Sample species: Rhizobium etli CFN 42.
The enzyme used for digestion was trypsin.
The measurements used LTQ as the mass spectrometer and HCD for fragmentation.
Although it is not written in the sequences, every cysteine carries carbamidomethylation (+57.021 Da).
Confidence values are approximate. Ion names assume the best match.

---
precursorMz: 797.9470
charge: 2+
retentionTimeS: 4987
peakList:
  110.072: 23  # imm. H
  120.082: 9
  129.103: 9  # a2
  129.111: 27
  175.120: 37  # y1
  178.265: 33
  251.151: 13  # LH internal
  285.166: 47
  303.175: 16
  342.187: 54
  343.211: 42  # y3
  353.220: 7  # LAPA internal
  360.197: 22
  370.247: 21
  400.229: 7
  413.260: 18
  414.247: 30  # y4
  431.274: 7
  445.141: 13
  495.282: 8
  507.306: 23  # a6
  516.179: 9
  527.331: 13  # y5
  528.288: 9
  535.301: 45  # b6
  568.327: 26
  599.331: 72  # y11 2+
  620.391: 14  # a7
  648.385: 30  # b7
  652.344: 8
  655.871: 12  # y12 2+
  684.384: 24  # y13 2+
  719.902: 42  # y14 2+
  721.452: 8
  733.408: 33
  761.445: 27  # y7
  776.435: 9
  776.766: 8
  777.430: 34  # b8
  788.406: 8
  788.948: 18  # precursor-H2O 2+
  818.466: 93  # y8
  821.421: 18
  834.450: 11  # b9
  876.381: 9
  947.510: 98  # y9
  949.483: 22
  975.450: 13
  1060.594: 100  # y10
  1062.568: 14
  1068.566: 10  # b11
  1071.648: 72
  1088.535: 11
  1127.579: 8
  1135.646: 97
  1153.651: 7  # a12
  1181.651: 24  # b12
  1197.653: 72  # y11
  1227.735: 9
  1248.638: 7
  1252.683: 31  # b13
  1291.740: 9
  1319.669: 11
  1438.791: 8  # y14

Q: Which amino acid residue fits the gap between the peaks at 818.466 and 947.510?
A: The separation is 129.044, consistent with glutamate (E) at residue mass 129.043.

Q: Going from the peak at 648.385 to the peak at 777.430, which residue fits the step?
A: The step is 129.045; glutamate (E) has residue mass 129.043 and matches it.

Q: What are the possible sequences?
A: GVAGLHLEGPHLAPAR (0.99)

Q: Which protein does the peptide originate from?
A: N-acetylglucosamine-6-phosphate deacetylase protein (nagA, Q2K305), residues 121 to 136.

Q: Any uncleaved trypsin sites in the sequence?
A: No, none.

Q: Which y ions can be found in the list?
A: y1, y3, y4, y5, y7, y8, y9, y10, y11, y12, y13 and y14.

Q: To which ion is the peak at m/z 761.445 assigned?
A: You are looking at y7 at m/z 761.445, which corresponds to the last 7 residues (PHLAPAR), charge 1+.